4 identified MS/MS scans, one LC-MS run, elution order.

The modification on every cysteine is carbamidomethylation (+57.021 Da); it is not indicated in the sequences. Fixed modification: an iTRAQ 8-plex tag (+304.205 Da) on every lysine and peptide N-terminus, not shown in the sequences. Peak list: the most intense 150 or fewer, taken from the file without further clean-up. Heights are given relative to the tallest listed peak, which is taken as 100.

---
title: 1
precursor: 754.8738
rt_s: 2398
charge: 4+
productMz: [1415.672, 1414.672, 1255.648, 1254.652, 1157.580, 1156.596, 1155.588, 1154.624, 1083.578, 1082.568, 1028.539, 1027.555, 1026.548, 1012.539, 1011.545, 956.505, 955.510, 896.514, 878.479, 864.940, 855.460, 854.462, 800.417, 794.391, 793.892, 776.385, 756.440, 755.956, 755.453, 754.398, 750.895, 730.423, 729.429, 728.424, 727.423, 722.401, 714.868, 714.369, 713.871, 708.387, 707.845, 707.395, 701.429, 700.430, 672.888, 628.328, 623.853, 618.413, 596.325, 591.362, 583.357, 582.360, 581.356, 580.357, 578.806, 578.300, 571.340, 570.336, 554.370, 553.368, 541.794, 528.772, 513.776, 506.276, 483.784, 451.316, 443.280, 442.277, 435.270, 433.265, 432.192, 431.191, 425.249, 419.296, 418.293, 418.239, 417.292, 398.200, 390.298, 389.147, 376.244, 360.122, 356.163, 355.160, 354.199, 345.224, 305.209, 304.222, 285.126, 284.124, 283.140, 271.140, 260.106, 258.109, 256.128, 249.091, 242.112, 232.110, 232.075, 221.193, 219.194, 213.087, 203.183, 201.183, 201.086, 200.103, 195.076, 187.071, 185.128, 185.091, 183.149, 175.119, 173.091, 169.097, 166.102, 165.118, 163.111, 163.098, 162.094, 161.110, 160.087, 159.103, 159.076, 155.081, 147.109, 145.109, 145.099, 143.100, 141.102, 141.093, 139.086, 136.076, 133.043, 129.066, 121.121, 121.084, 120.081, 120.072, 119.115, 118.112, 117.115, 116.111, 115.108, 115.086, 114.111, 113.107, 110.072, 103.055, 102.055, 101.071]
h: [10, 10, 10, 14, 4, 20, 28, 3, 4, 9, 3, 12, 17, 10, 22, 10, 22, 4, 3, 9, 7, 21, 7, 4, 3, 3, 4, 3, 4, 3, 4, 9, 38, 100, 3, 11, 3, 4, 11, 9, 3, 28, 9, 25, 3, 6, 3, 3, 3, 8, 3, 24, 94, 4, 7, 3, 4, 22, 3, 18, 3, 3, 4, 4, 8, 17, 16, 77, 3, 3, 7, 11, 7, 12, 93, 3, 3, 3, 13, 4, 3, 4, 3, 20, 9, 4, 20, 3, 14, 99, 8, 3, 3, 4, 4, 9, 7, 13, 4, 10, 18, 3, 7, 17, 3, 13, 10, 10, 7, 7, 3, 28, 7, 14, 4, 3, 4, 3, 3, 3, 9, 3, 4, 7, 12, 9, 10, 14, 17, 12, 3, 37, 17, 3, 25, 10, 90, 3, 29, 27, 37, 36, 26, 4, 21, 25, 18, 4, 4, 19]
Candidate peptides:
  LYFPADAAQM[Oxidation]TACVEATFHQPGLR with an M+2 precursor [0.95]
Calculated mass: 3013.4733 Da
Matched intensity: 75%
Backbone bonds with an ion: 18 of 23
Annotation: 175.119: y1, 345.224: y3, 442.277: y4, 570.336: y5, 707.395: y6, 354.199: y6^2+, 854.462: y7, 955.510: y8, 1026.548: y9, 513.776: y9^2+, 1155.588: y10, 578.300: y10^2+, 1254.652: y11, 1414.672: y12, 707.845: y12^2+, 793.892: y14^2+, 418.293: b1, 581.356: b2, 728.424: b3, 896.514: b5, 1011.545: b6, 1082.568: b7, 425.249: y4-NH3, 390.298: a1, 553.368: a2, 700.430: a3, 141.102: int PA-CO, 155.081: int PG, 159.076: int AD-CO, 169.097: int PA, 173.091: int TA, 187.071: int AD, 200.103: int AQ, 201.086: int EA, 232.075: int AC, 232.110: int CV-CO, 249.091: int M[Oxidation]T, 258.109: int ADA, 260.106: int CV, 271.140: int AAQ, 283.140: int QPG, 284.124: int PAD, 355.160: int PADA, 389.147: int CVE, 431.191: int FPAD, 432.192: int TACV, 101.071: imm(Q), 102.055: imm(E), 110.072: imm(H), 133.043: imm(C(cam)), 136.076: imm(Y), 305.209: whole tag, 113.107: reporter ion, 114.111: reporter ion, 115.108: reporter ion, 116.111: reporter ion, 117.115: reporter ion, 118.112: reporter ion, 119.115: reporter ion, 121.121: reporter ion, 285.126: int PAD iso1, 356.163: int PADA iso1, 419.296: b1 iso1, 443.280: y4 iso1, 554.370: a2 iso1, 571.340: y5 iso1, 578.806: y10^2+ iso1, 582.360: b2 iso1, 701.429: a3 iso1, 729.429: b3 iso1, 794.391: y14^2+ iso1, 855.460: y7 iso1, 956.505: y8 iso1, 1012.539: b6 iso1, 1027.555: y9 iso1, 1083.578: b7 iso1, 1156.596: y10 iso1, 1255.648: y11 iso1, 1415.672: y12 iso1

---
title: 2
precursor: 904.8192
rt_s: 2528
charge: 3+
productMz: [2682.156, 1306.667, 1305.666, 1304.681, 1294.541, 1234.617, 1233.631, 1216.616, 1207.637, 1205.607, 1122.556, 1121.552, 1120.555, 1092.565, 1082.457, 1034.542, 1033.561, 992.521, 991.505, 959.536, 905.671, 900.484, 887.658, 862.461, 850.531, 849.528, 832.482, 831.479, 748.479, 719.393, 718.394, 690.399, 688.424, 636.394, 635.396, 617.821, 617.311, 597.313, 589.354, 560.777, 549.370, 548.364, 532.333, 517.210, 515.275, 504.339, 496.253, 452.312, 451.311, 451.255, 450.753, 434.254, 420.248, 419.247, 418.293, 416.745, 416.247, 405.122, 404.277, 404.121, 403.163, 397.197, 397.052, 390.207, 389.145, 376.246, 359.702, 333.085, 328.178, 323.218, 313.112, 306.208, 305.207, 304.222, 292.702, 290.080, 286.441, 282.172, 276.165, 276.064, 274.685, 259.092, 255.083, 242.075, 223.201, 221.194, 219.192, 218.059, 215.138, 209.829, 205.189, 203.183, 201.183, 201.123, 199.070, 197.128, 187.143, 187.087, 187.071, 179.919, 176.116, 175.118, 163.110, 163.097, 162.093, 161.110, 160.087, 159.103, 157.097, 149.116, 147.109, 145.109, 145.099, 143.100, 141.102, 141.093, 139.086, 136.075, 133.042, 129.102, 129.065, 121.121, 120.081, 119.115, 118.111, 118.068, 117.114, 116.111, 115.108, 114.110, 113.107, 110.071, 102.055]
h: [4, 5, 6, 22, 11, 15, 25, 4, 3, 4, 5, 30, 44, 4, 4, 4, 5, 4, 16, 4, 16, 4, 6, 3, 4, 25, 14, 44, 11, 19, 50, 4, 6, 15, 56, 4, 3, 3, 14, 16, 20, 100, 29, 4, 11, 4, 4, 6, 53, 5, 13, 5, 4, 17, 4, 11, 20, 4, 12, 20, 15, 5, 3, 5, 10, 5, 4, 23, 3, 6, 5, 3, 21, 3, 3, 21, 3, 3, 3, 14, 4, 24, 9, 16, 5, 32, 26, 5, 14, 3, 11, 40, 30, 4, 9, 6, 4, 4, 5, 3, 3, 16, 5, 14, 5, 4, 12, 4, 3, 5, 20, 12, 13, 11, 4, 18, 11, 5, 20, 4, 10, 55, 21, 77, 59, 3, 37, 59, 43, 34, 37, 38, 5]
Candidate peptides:
  NIGEICELAGCDLLTISPK with an M+1 precursor [0.99]
Calculated mass: 2710.4495 Da
Matched intensity: 58%
Backbone bonds with an ion: 14 of 18
Annotation: 451.311: y1, 548.364: y2, 274.685: y2^2+, 635.396: y3, 748.479: y4, 849.528: y5, 419.247: b1, 532.333: b2, 589.354: b3, 718.394: b4, 831.479: b5, 991.505: b6, 1120.555: b7, 1233.631: b8, 1304.681: b9, 1216.616: b8-NH3, 504.339: a2, 690.399: a4, 333.085: int GCD, 389.145: int CDL, 404.121: int AGCD, 102.055: imm(E), 133.042: imm(C(cam)), 305.207: whole tag, 113.107: reporter ion, 114.110: reporter ion, 115.108: reporter ion, 116.111: reporter ion, 117.114: reporter ion, 118.111: reporter ion, 119.115: reporter ion, 121.121: reporter ion, 306.208: whole tag iso1, 405.122: int AGCD iso1, 420.248: b1 iso1, 452.312: y1 iso1, 549.370: y2 iso1, 636.394: y3 iso1, 719.393: b4 iso1, 832.482: b5 iso1, 850.531: y5 iso1, 1121.552: b7 iso1, 1122.556: b7 iso2

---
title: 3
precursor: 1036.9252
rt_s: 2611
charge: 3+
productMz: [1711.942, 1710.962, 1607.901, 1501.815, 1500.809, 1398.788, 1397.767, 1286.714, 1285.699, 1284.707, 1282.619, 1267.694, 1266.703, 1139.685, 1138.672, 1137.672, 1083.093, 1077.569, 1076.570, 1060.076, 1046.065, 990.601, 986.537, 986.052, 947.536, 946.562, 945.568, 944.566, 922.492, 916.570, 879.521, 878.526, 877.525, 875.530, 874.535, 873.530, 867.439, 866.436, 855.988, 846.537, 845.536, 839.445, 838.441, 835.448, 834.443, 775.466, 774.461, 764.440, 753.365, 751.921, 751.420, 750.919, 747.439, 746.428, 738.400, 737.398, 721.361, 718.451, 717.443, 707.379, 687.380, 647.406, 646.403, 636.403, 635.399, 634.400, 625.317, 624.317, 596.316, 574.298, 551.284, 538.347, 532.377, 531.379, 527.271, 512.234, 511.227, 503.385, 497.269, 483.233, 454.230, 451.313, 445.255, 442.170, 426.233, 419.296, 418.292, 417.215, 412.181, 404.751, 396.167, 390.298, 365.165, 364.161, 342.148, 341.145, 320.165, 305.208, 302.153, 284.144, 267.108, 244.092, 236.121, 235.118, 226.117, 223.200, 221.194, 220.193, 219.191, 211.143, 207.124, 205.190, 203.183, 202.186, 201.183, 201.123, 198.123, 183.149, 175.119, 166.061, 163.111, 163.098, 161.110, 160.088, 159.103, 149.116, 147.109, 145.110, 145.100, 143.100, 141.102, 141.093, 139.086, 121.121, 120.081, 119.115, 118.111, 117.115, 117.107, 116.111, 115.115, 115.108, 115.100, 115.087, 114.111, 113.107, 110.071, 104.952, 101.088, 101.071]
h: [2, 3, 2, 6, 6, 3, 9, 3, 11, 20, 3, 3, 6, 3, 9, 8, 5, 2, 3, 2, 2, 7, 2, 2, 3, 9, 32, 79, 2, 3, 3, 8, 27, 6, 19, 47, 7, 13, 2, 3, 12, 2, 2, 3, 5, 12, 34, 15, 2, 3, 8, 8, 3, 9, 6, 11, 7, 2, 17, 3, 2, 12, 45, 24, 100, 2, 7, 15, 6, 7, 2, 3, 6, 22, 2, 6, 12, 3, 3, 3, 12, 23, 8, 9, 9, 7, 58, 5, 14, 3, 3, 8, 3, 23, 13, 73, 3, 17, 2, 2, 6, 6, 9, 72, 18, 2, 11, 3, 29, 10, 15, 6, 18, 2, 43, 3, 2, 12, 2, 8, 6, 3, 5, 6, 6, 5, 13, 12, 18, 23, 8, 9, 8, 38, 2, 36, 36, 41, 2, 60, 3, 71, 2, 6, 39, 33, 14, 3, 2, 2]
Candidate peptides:
  LLDAGVAPQDIPLPHEFILEPSK with an M+1 precursor [0.99]
Calculated mass: 3106.7528 Da
Matched intensity: 77%
Backbone bonds with an ion: 18 of 22
Annotation: 451.313: y1, 538.347: y2, 635.399: y3, 764.440: y4, 877.525: y5, 990.601: y6, 1137.672: y7, 1266.703: y8, 1500.809: y10, 750.919: y10^2+, 1710.962: y12, 855.988: y12^2+, 418.292: b1, 531.379: b2, 646.403: b3, 717.443: b4, 774.461: b5, 873.530: b6, 944.566: b7, 1284.707: b10, 1397.767: b11, 1607.901: b13, 986.052: b16^2+, 746.428: y4-H2O, 390.298: a1, 503.385: a2, 845.536: a6, 916.570: a7, 183.149: int IP-CO, 198.123: int PQ-CO, 207.124: int PH-CO, 211.143: int IP, 226.117: int PQ, 235.118: int PH, 244.092: int QD, 267.108: int HE, 341.145: int PQD, 364.161: int PHE, 412.181: int APQD, 445.255: int PLPH, 454.230: int PQDI, 511.227: int PHEF, 574.298: int PLPHE, 721.361: int PLPHEF, 737.398: int PHEFIL, 101.071: imm(Q), 110.071: imm(H), 305.208: whole tag, 113.107: reporter ion, 114.111: reporter ion, 115.108: reporter ion, 115.115: reporter ion, 116.111: reporter ion, 117.107: reporter ion, 117.115: reporter ion, 118.111: reporter ion, 119.115: reporter ion, 121.121: reporter ion, 236.121: int PH iso1, 342.148: int PQD iso1, 365.165: int PHE iso1, 419.296: b1 iso1, 512.234: int PHEF iso1, 532.377: b2 iso1, 636.403: y3 iso1, 647.406: b3 iso1, 718.451: b4 iso1, 738.400: int PHEFIL iso1, 751.420: y10^2+ iso1, 751.921: y10^2+ iso2, 775.466: b5 iso1, 846.537: a6 iso1, 874.535: b6 iso1, 875.530: b6 iso2, 878.526: y5 iso1, 879.521: y5 iso2, 945.568: b7 iso1, 1138.672: y7 iso1, 1139.685: y7 iso2, 1501.815: y10 iso1

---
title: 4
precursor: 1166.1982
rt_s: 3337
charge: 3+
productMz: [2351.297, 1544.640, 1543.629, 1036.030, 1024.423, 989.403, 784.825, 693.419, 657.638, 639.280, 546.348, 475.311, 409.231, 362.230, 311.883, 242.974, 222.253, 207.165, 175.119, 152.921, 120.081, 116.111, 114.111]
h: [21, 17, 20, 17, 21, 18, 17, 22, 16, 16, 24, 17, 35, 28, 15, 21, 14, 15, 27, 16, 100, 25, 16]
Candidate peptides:
  GLAFSAGESFESTFSEPGTYTYYCEPHR with an M+2 precursor [0.90]
Calculated mass: 3493.5716 Da
Matched intensity: 47%
Backbone bonds with an ion: 8 of 27
Annotation: 175.119: y1, 409.231: y3, 1024.423: y7, 1543.629: y12, 362.230: b1, 475.311: b2, 546.348: b3, 693.419: b4, 114.111: reporter ion, 116.111: reporter ion, 1544.640: y12 iso1

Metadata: Sample organism: Microcystis aeruginosa. Cells ground in liquid nitrogen, TCA/acetone precipitation, SDT lysis, FASP trypsin digestion, 8-plex iTRAQ labelling, pooled, SCX fractionation into 15 fractions, C18 nanoLC-MS/MS (60 min) on Q Exactive, positive mode, top-10 HCD. Experimental condition: strain: FACHB-905; material: cells; medium: BG-11 with varied phosphorus; time: 7 days; mixed conditions: phosphorus 5.4 mg/L (2 replicates), 0.054 mg/L (3 replicates), 0 mg/L (3 replicates); fraction: SCX fraction 8. Cleavage enzyme: trypsin. Measured on Q Exactive HF (HCD).